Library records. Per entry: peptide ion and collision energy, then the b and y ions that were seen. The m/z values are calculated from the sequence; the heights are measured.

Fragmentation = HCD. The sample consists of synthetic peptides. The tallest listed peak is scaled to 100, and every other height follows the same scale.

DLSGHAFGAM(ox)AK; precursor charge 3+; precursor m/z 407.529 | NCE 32
147.11	62	y1
218.15	52	y2
229.12	30	b2
320.66	3	y6++
365.19	26	y3
424.71	93	y8++
436.22	19	y4
453.22	21	y9++
493.24	83	y5
496.73	70	y10++
510.23	3	b5
553.28	2	y11++
640.31	94	y6
711.35	100	y7

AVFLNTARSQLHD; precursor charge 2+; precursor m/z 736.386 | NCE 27
134.04	10	y1
171.11	17	b2
271.10	79	y2
318.18	45	b3
384.19	11	y3
544.80	13	b10++
577.80	16	y10++
601.34	18	b11++
651.33	76	y11++
669.87	71	b12++
700.87	8	y12++
826.42	14	y7
927.46	19	y8
1041.51	41	y9
1088.58	19	b10
1154.59	24	y10
1201.67	100	b11
1301.66	14	y11

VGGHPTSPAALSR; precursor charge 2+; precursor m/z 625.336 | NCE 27
175.12	4	y1
351.18	53	b4
448.23	3	b5
450.25	3	y9++
518.78	8	y10++
547.29	3	y11++
549.28	2	b6
575.80	11	y12++
614.36	5	y6
636.31	3	b7
701.39	4	y7
802.44	5	y8
875.44	1	b10
899.49	100	y9
988.52	1	b11
1075.55	1	b12

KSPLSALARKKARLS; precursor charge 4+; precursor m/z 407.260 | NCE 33
106.05	2	y1
157.10	6	b3++
216.13	4	b2
219.13	1	y2
257.16	1	b5++
287.69	1	y5++
310.54	1	y8+++
313.19	14	b3
348.23	8	y9+++
351.73	1	y6++
371.91	5	y10+++
375.24	1	y3
400.92	4	y11+++
426.27	8	b4
429.79	3	y7++
446.27	7	y4
465.30	62	y8++
470.97	9	y13+++
499.98	2	y14+++
521.85	81	y9++
526.83	2	b10++
557.36	69	y10++
574.37	4	y5
584.34	3	b6
600.88	100	y11++
657.42	23	y12++
697.42	1	b7
702.46	4	y6
705.95	2	y13++

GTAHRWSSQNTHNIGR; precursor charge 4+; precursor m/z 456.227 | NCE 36
159.08	8	b2
175.12	43	y1
232.14	23	y2
298.67	28	y5++
345.22	34	y3
367.17	5	b4
459.27	100	y4
470.24	10	y8++
506.24	10	b9++
531.60	19	y13+++
555.28	9	y14+++
563.26	8	b10++
596.33	55	y5
697.37	6	y6
796.38	5	b7

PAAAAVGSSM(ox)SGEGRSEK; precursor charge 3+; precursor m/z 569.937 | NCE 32
147.11	14	y1
169.10	85	b2
240.13	51	b3
311.17	30	b4
382.21	33	b5
425.21	11	y8++
481.28	13	b6
576.31	10	y5
585.76	10	y11++
614.27	63	y12++
663.80	52	y13++
699.32	49	y14++
734.84	48	y15++
762.37	23	y7
770.36	100	y16++
805.88	67	y17++
849.41	35	y8
1083.47	12	y10
1227.53	24	y12

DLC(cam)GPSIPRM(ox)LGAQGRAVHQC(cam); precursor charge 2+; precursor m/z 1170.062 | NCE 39
179.05	20	y1
229.12	28	b2
307.11	32	y2
389.15	30	b3
444.17	100	y3
446.17	31	b4
543.22	13	b5
543.23	13	y4
614.27	19	y5
630.26	15	b6
827.39	21	y7
996.49	22	b9
1081.04	90	b20++
1083.51	36	y10
1196.60	36	y11

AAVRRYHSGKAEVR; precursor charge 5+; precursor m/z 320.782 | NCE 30
175.12	41	y1
274.19	100	y2
373.71	8	y7++
376.21	14	b10+++
403.23	62	y3
474.27	75	y4

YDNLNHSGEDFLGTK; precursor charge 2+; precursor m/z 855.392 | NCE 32
147.11	43	y1
248.16	33	y2
279.10	31	b2
305.18	100	y3
393.14	63	b3
418.27	23	y4
506.22	10	b4
545.76	12	y10++
565.33	38	y5
573.23	11	b10++
680.36	11	y6
716.35	23	y13++
757.33	22	b6
773.86	9	y14++
844.36	9	b7
866.43	30	y8
953.46	63	y9
1090.52	53	y10
1145.45	22	b10
1204.56	36	y11
1292.52	26	b11

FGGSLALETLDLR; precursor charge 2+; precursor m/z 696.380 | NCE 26
175.12	5	y1
205.10	9	b2
262.12	9	b3
288.20	34	y2
349.15	15	b4
403.23	12	y3
430.25	1	y7++
462.23	15	b5
465.77	1	y8++
516.31	11	y4
522.31	1	y9++
533.27	19	b6
565.82	1	y10++
594.34	2	y11++
617.36	34	y5
622.85	3	y12++
646.36	11	b7
746.40	64	y6
775.40	6	b8
859.49	91	y7
876.45	2	b9
930.53	100	y8
989.53	2	b10
1043.61	25	y9
1104.56	6	b11
1130.64	6	y10
1187.66	8	y11
1217.64	1	b12
1244.68	7	y12

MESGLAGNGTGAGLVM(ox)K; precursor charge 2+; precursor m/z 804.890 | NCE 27
147.11	7	y1
261.09	32	b2
294.15	28	y2
348.12	12	b3
393.22	21	y3
405.14	12	b4
506.30	4	y4
518.23	18	b5
546.28	5	y12++
563.32	21	y5
589.27	17	b6
602.82	2	y13++
631.33	2	y14++
634.36	7	y6
646.29	4	b7
674.85	14	y15++
691.38	25	y7
739.37	3	y16++
760.33	5	b8
792.43	12	y8
817.35	2	b9
849.45	36	y9
918.40	2	b10
963.49	19	y10
1020.51	100	y11
1046.46	2	b12
1091.55	82	y12
1103.48	2	b13
1204.64	8	y13
1216.56	3	b14
1261.66	11	y14
1315.63	2	b15
1348.69	18	y15
1462.67	2	b16
1477.73	2	y16

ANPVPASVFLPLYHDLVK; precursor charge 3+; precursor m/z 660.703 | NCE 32
147.11	9	y1
186.09	63	b2
283.14	34	b3
306.18	1	y5++
359.27	5	y3
382.21	12	b4
387.71	1	y6++
444.25	1	y7++
492.78	28	y8++
549.32	4	y9++
611.35	13	y5
622.86	3	y10++
672.39	2	y11++
715.91	8	y12++
736.40	2	b8
751.42	4	y13++
774.41	13	y6
799.95	52	y14++
849.48	3	y15++
883.47	1	b9
887.50	7	y7
898.01	2	y16++
984.55	100	y8
1097.64	19	y9
1244.70	26	y10
1343.77	5	y11
1430.80	7	y12
1501.84	2	y13
1598.89	3	y14